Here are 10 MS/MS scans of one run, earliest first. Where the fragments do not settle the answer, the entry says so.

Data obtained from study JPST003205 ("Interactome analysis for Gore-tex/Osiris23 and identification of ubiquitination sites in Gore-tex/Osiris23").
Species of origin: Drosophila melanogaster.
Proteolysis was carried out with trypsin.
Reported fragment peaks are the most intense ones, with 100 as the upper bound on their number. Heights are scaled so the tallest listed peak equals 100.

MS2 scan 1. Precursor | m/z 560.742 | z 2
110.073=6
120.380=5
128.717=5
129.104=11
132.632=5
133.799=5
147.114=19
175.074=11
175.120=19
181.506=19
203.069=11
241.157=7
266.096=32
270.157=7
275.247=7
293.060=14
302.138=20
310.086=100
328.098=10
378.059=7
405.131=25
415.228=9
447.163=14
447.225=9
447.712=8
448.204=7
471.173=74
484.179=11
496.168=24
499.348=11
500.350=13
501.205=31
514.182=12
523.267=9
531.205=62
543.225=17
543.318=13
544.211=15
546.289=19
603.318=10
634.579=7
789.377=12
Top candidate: SDEGEGVDNAK
Est. probability: 90%
PTMs: none
Formula: C43H69N13O22
Share of listed intensity explained: 14%
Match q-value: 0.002
Fragment annotation: 129.104: y1-18; 147.114: y1; 175.074: a2; 203.069: b2; 447.225: y4; 546.289: y5; 603.318: y6; 789.377: y8

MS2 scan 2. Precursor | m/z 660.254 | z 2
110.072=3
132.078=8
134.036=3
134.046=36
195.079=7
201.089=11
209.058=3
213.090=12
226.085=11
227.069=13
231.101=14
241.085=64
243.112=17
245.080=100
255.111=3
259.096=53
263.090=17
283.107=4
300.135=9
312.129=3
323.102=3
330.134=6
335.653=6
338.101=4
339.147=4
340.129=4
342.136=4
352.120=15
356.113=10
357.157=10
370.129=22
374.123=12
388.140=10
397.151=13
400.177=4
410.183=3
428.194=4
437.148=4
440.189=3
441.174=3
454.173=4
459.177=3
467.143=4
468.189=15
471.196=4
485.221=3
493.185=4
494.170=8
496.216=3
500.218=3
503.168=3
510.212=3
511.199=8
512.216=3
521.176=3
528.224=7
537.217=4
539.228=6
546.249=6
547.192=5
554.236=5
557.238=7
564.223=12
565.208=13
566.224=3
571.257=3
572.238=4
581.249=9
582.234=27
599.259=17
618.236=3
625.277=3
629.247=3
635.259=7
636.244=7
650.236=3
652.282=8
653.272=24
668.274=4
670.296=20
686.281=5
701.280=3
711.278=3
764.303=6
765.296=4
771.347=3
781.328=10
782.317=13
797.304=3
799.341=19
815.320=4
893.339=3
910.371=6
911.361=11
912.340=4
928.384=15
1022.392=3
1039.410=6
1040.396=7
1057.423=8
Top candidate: NQGGGGGAAEEEED
Est. probability: 70%
Next best: QNGGGGGAAEEEED (25%)
Fragment annotation (top candidate): 134.046: y1; 201.089: internal AE; 226.085: b2-17; 231.101: internal EE-28; 241.085: internal EE-18; 243.112: b2; 245.080: y2-18; 259.096: internal EE; 263.090: y2; 283.107: b3-17; 300.135: b3; 330.134: internal AEE; 339.147: b4-18; 340.129: b4-17; 357.157: b4; 370.129: internal EEE-18; 374.123: y3-18; 388.140: internal EEE; 397.151: b5-17; 454.173: b6-17; 459.177: internal AEEE; 471.196: b6; 503.168: y4-18; 510.212: b7-18; 511.199: b7-17; 521.176: y4; 528.224: b7; 581.249: b8-18; 582.234: b8-17; 599.259: b8; 652.282: b9-18; 653.272: b9-17; 670.296: b9; 771.347: a10; 781.328: b10-18; 782.317: b10-17; 799.341: b10; 910.371: b11-18; 911.361: b11-17; 928.384: b11; 1039.410: b12-18; 1040.396: b12-17; 1057.423: b12

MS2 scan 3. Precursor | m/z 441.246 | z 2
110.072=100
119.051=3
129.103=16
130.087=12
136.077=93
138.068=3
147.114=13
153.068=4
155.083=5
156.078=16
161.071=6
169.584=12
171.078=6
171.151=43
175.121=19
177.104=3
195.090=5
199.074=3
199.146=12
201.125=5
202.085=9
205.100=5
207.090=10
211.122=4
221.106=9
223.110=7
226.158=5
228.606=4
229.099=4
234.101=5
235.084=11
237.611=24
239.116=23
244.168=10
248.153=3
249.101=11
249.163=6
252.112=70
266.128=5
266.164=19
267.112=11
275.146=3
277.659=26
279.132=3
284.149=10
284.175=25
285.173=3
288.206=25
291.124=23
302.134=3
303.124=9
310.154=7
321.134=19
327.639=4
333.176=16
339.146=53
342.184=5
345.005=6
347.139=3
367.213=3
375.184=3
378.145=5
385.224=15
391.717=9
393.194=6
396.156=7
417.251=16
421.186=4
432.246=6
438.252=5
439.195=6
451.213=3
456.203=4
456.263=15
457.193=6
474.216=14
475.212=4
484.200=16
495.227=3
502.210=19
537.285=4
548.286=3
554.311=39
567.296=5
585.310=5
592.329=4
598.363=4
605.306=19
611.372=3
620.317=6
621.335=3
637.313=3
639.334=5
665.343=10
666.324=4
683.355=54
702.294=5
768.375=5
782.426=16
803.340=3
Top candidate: VVEHEIR
Est. probability: 99%
PTMs: none
Formula: C38H64N12O12
Share of listed intensity explained: 34%
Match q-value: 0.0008
Fragment annotation: 110.072: imm. H; 171.151: a2; 175.121: y1; 199.146: b2; 277.659: y4^2; 288.206: y2; 333.176: y5-18^2; 342.184: y5^2; 378.145: internal EHE-18; 391.717: y6^2; 396.156: internal EHE; 417.251: y3; 432.246: precursor-18^2; 495.227: internal VEHE; 537.285: y4-17; 554.311: y4; 665.343: y5-18; 666.324: y5-17; 683.355: y5; 782.426: y6

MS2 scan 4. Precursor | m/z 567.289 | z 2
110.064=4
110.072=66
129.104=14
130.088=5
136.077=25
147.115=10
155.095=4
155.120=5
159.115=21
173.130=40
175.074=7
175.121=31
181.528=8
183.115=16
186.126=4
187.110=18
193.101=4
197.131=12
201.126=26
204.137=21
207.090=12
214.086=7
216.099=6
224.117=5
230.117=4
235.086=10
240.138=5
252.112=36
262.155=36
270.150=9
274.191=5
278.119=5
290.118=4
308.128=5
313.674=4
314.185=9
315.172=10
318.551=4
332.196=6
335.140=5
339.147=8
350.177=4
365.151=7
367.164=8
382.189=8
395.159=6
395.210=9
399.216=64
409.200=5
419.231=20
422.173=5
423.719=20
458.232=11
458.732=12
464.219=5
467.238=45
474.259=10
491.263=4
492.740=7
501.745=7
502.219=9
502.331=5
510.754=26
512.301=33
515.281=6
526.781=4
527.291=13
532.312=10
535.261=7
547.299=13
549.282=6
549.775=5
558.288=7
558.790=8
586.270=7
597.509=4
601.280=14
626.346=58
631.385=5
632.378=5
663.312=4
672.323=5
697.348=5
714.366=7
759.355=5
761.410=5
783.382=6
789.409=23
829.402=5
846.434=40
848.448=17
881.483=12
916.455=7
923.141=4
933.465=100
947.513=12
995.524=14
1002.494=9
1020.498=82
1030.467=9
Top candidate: LSSGYNIHSR
Est. probability: 99%
PTMs: none
Formula: C48H76N16O16
Share of listed intensity explained: 61%
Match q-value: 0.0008
Fragment annotation: 110.072: imm. H; 136.077: imm. Y; 173.130: a2; 175.074: internal SS; 175.121: y1; 183.115: b2-18; 201.126: b2; 262.155: y2; 270.150: b3-18; 278.119: internal YN; 290.118: internal SGY-18; 308.128: internal SGY; 313.674: y5^2; 335.140: internal GYN; 382.189: y3-17; 395.159: internal SSGY; 395.210: y6^2; 399.216: y3; 422.173: internal SGYN; 423.719: y7^2; 458.232: y8-18^2; 458.732: y8-18^2 isotope; 467.238: y8^2; 501.745: y9-18^2; 510.754: y9^2; 512.301: y4; 558.288: precursor-18^2; 558.790: precursor-18^2 isotope; 626.346: y5; 789.409: y6; 829.402: y7-17; 846.434: y7; 933.465: y8; 1002.494: y9-18; 1020.498: y9

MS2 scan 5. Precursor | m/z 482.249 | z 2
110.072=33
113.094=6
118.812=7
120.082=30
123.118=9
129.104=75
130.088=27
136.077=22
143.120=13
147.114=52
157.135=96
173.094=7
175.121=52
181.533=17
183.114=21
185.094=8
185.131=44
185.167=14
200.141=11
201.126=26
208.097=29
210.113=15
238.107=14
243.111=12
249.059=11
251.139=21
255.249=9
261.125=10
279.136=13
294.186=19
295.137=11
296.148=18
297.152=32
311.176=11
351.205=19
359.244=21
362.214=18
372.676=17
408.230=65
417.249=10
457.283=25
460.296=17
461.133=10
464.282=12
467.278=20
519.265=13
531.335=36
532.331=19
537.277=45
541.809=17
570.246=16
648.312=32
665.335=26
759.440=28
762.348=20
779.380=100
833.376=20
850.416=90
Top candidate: LANQEGGFK
Est. probability: 99%
PTMs: none
Formula: C42H66N12O14
Share of listed intensity explained: 51%
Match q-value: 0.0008
Fragment annotation: 120.082: imm. F; 129.104: y1-18; 130.088: y1-17; 147.114: y1; 157.135: a2; 185.131: b2; 243.111: internal NQ; 294.186: y2; 351.205: y3; 408.230: y4; 519.265: y5-18; 537.277: y5; 648.312: y6-17; 665.335: y6; 762.348: y7-17; 779.380: y7; 850.416: y8

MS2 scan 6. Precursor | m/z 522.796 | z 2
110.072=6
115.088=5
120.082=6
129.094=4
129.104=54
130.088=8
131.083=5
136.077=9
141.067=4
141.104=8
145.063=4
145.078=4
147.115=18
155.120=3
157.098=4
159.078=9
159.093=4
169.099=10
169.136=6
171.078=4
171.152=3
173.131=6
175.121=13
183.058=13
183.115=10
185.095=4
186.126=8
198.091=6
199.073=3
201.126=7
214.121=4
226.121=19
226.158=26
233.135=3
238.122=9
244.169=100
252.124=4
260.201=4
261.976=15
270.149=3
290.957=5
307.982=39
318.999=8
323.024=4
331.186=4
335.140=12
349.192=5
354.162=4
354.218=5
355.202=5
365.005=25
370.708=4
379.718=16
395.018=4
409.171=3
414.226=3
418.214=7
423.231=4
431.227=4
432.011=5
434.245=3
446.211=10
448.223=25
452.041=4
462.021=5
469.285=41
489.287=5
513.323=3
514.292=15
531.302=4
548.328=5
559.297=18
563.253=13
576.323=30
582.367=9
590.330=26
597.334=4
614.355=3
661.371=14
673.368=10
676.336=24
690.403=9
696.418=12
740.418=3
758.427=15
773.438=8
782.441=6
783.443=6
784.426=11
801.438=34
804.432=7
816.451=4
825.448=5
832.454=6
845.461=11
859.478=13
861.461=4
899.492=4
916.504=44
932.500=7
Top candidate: KGYNLPQPK
Est. probability: 99%
PTMs: none
Formula: C48H77N13O13
Share of listed intensity explained: 50%
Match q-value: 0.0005
Fragment annotation: 129.104: y1-18; 130.088: y1-17; 136.077: imm. Y; 147.115: y1; 169.099: b2-17; 186.126: b2; 226.158: y2-18; 244.169: y2; 331.186: b3-18; 335.140: internal GYN; 349.192: b3; 354.218: y3-18; 355.202: y3-17; 446.211: b4-17; 448.223: internal GYNL; 469.285: y4; 514.292: precursor-17^2; 548.328: a5; 559.297: b5-17; 576.323: b5; 582.367: y5; 673.368: b6; 696.418: y6; 773.438: a7; 801.438: b7; 859.478: y7; 916.504: y8

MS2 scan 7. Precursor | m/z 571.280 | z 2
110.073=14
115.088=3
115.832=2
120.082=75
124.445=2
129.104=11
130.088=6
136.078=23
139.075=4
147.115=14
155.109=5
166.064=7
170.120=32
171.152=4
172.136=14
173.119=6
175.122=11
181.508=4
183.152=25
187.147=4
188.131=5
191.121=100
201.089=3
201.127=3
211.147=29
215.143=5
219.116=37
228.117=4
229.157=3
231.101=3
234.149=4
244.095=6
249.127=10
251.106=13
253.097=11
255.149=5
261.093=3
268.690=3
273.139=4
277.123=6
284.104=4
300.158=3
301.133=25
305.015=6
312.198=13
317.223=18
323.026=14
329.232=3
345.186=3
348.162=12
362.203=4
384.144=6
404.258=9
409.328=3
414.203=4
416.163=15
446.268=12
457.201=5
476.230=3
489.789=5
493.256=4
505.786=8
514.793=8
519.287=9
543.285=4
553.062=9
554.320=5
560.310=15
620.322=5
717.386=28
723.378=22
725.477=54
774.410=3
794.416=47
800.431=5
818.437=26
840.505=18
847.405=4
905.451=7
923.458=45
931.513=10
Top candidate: AFEAYNEGLK
Est. probability: 99%
PTMs: none
Formula: C52H76N12O17
Share of listed intensity explained: 47%
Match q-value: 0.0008
Fragment annotation: 120.082: imm. F; 129.104: y1-18; 130.088: y1-17; 136.078: imm. Y; 147.115: y1; 191.121: a2; 201.089: internal EA; 219.116: b2; 244.095: internal NE; 249.127: internal FE-28; 277.123: internal FE; 300.158: internal EGL; 317.223: y3; 348.162: b3; 414.203: internal NEGL; 446.268: y4; 543.285: y5-17; 560.310: y5; 723.378: y6; 794.416: y7; 905.451: y8-18; 923.458: y8

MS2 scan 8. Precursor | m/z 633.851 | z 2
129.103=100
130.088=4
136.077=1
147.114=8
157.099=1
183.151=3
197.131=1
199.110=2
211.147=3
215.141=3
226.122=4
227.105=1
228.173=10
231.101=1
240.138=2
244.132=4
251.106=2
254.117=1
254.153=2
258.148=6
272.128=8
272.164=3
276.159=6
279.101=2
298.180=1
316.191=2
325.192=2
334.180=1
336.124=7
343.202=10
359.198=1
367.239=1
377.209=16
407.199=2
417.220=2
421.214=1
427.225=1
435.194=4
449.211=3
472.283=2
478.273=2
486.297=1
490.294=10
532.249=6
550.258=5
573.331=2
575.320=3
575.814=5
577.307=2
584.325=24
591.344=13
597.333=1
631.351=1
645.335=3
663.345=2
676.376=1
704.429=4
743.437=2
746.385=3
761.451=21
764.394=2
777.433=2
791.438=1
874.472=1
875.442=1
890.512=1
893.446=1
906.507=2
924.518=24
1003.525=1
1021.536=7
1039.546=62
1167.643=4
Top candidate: VKDYGLTLTEK
Est. probability: 99%
PTMs: none
Formula: C57H95N13O19
Share of listed intensity explained: 85%
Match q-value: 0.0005
Fragment annotation: 129.103: y1-18; 130.088: y1-17; 136.077: imm. Y; 147.114: y1; 197.131: internal LT-18; 211.147: b2-17; 215.141: internal LT; 228.173: b2; 231.101: internal TE; 244.132: internal KD; 251.106: internal DY-28; 254.153: internal GLT-18; 258.148: y2-18; 272.164: internal GLT; 276.159: y2; 279.101: internal DY; 298.180: internal TLT-18; 316.191: internal TLT; 325.192: b3-18; 334.180: internal YGL; 336.124: internal DYG; 343.202: b3; 359.198: y3-18; 377.209: y3; 407.199: internal KDY; 449.211: internal DYGL; 472.283: y4-18; 490.294: y4; 573.331: y5-18; 575.320: y10-18^2; 575.814: y10-17^2; 584.325: y10^2; 591.344: y5; 676.376: b6; 704.429: y6; 743.437: y7-18; 761.451: y7; 777.433: b7; 890.512: b8; 906.507: y8-18; 924.518: y8; 1021.536: y9-18; 1039.546: y9; 1167.643: y10

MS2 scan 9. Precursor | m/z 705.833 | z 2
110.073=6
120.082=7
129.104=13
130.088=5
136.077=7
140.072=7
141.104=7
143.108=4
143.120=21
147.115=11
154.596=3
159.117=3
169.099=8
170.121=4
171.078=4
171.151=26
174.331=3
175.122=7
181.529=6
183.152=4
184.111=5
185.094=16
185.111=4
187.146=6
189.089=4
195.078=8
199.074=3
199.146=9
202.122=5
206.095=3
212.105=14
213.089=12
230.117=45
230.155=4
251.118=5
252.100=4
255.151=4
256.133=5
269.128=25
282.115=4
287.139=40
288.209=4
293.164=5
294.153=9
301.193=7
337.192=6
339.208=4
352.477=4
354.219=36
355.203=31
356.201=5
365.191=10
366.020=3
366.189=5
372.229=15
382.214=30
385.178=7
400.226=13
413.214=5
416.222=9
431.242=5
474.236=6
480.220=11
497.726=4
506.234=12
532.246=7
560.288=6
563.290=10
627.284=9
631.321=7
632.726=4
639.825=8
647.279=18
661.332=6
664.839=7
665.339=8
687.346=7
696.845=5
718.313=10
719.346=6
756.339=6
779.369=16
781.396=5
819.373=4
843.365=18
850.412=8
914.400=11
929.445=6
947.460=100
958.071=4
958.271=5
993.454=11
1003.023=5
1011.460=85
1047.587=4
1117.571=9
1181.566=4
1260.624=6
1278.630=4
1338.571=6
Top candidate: QTGIPASEFDAM(+15.99)K
Est. probability: 99%
PTMs: oxidation on M12
Formula: C60H95N15O22S
Share of listed intensity explained: 60%
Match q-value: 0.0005
Fragment annotation: 120.082: imm. F; 129.104: y1-18; 130.088: y1-17; 147.115: y1; 202.122: a2; 212.105: b2-18; 213.089: b2-17; 230.117: b2; 230.155: y2-64; 256.133: internal PAS; 269.128: b3-18; 287.139: b3; 294.153: y2; 301.193: y3-64; 339.208: internal GIPA; 365.191: y3; 372.229: a4; 382.214: b4-18; 385.178: internal PASE; 400.226: b4; 416.222: y4-64; 474.236: y9-64^2; 480.220: y4; 497.726: y9-17^2; 506.234: y9^2; 532.246: internal PASEF; 563.290: y5-64; 627.284: y5; 647.279: internal PASEFD; 696.845: precursor-18^2; 756.339: y6; 779.369: y7-64; 843.365: y7; 850.412: y8-64; 914.400: y8; 947.460: y9-64; 993.454: y9-18; 1011.460: y9; 1117.571: y11-64; 1181.566: y11

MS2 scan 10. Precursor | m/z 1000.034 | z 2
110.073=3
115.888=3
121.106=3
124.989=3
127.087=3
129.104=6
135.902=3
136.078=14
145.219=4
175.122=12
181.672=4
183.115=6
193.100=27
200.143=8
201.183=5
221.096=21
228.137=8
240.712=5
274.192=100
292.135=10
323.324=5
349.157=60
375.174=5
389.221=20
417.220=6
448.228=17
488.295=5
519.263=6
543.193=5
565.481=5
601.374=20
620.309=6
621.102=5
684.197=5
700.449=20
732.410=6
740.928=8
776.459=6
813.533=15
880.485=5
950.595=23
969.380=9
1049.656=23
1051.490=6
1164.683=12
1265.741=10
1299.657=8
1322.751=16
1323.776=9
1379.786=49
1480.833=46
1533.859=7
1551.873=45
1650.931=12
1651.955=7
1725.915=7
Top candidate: GYQVATGGTDVHLVLVDVR
Est. probability: 99%
PTMs: none
Formula: C88H143N25O28
Share of listed intensity explained: 84%
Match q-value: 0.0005
Fragment annotation: 110.073: imm. H; 136.078: imm. Y; 175.122: y1; 193.100: a2; 200.143: internal QV-28; 221.096: b2; 228.137: internal QV; 274.192: y2; 292.135: internal YQ; 349.157: b3; 389.221: y3; 448.228: b4; 488.295: y4; 519.263: b5; 601.374: y5; 620.309: b6; 700.449: y6; 732.410: y14-17^2; 740.928: y14^2; 813.533: y7; 950.595: y8; 1049.656: y9; 1164.683: y10; 1265.741: y11; 1299.657: b13; 1322.751: y12; 1379.786: y13; 1480.833: y14; 1533.859: y15-18; 1551.873: y15; 1650.931: y16; 1725.915: b17